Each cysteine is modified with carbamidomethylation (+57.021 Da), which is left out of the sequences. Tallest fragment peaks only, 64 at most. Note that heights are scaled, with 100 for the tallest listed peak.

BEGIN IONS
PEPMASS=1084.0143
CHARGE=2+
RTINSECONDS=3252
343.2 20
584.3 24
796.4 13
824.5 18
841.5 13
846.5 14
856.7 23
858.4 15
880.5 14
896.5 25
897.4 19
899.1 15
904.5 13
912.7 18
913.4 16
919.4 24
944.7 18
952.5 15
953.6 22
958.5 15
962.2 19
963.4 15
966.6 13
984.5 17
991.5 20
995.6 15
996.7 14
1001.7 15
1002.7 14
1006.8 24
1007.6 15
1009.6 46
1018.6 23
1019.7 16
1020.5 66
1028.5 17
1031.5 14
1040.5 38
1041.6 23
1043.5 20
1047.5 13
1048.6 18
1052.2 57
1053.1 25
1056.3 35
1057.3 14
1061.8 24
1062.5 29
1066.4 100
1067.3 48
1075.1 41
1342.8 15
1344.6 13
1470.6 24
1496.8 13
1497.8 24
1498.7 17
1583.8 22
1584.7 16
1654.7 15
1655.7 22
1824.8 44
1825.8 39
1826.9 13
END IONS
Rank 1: SPDGNHSSDPTEFVLAGLPNL [confident, 99%]
PTMs: none
Molecular formula: C94H143N25O34
Error: -4.1 ppm
Explained intensity: 23%
Bond coverage: 7 of 20
Precursor neutral mass: 2166.014 Da
Specificity: one end was not made by the enzyme
Explained peaks: 343.2 (y3 +PNL), 584.3 (y6 +AGL), 796.4 (y8 +VL), 1040.5 (y20(2+)), 1470.6 (b14), 1583.8 (b15 +L), 1654.7 (b16 +A), 1824.8 (b18 +GL), 1018.6 (b20(2+) +PN), 880.5 (b9-NH3), 1075.1 (precursor-H2O(2+)), 1584.7 (b15 M+1), 1825.8 (b18 M+1)

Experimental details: Sample conditions: run type: standard; material: synthetic tryptic peptide pool. Spectra were recorded on Orbitrap Fusion ETD using CID fragmentation. Expect fragment mass errors of up to 0.5 m/z. Source: synthetic peptides.